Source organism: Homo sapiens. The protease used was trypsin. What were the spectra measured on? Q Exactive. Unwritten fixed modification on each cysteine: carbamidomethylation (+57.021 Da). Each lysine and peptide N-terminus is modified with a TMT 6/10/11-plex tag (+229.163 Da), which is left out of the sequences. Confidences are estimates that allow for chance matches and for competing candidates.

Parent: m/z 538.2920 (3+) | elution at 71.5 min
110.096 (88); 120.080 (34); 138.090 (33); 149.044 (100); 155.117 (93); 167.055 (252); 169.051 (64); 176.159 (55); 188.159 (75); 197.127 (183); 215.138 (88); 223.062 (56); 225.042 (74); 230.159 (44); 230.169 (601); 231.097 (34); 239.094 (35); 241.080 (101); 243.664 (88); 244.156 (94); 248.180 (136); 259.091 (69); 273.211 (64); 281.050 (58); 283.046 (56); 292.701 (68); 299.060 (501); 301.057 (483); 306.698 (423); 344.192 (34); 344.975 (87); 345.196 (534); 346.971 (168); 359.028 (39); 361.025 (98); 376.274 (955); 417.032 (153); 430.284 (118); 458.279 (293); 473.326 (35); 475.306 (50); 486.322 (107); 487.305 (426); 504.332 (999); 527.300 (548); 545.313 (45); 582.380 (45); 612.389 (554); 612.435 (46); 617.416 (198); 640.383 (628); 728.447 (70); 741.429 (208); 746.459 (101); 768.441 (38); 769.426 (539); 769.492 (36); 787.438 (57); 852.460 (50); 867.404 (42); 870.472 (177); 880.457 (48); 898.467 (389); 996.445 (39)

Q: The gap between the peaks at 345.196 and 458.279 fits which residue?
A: Observed 113.083, residue mass 113.084, matched to leucine or isoleucine (L/I).

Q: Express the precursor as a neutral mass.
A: The calculation (m/z − 1.00728) × 3 returns 1611.854 Da.

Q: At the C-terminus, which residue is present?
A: That is lysine (K).

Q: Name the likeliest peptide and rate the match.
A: DLS(+79.97)LEEIQK
Confidence in the match: 99%

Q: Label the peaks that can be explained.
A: 230.169 -> tag ion; 231.097 -> int(EE-CO); 241.080 -> int(EE-H2O); 244.156 -> y2-NH3^2; 259.091 -> int(EE); 345.196 -> b1; 376.274 -> y1; 430.284 -> a2; 458.279 -> b2; 486.322 -> y2-H2O; 487.305 -> y2-NH3; 504.332 -> y2; 527.300 -> b3-H3PO4; 617.416 -> y3; 640.383 -> b4-H3PO4; 728.447 -> y4-H2O; 746.459 -> y4; 769.426 -> b5-H3PO4; 867.404 -> b5; 898.467 -> b6-H3PO4; 996.445 -> b6

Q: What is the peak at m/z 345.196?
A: That peak, m/z 345.196, is b1: the first residue (D), charge 1+.

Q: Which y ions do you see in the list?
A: y1, y2, y3 and y4.

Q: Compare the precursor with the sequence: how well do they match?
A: The calculated m/z comes out at 538.2915, for an error of +0.9 ppm.

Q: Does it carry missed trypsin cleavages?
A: No missed cleavages.